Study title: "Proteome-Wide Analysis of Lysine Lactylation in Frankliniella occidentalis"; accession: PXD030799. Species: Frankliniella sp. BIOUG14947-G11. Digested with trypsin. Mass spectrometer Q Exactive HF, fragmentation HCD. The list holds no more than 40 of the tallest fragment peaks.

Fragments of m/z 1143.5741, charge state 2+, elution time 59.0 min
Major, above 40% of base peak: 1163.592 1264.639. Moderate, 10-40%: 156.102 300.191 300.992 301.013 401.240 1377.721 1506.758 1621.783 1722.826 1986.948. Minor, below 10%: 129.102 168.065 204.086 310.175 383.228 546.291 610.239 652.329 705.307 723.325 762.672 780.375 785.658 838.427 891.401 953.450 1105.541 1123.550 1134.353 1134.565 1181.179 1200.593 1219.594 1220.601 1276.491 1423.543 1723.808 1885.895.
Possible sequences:
#1 VK(+72.02)TYTDELTPIDSVNEVYK [fairly confident]
Mods: lactylation on K2; Precursor mass error: +1.0 ppm; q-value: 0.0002; From protein: NADH dehydrogenase [ubiquinone] iron-sulfur protein 3, mitochondrial (LOC113208611, A0A6J1SL36)
Fragment ions: 129.102 = y1-H2O; 300.191 = b2; 310.175 = y2; 383.228 = b3-H2O; 401.240 = b3; 546.291 = b4-H2O; 652.329 = y5; 780.375 = b6; 838.427 = y7; 891.401 = b7-H2O; 953.450 = y8; 1105.541 = b9-H2O; 1123.550 = b9; 1134.565 = parent-H2O++; 1163.592 = y10; 1220.601 = b10; 1264.639 = y11; 1377.721 = y12; 1506.758 = y13; 1621.783 = y14; 1722.826 = y15; 1885.895 = y16; 1986.948 = y17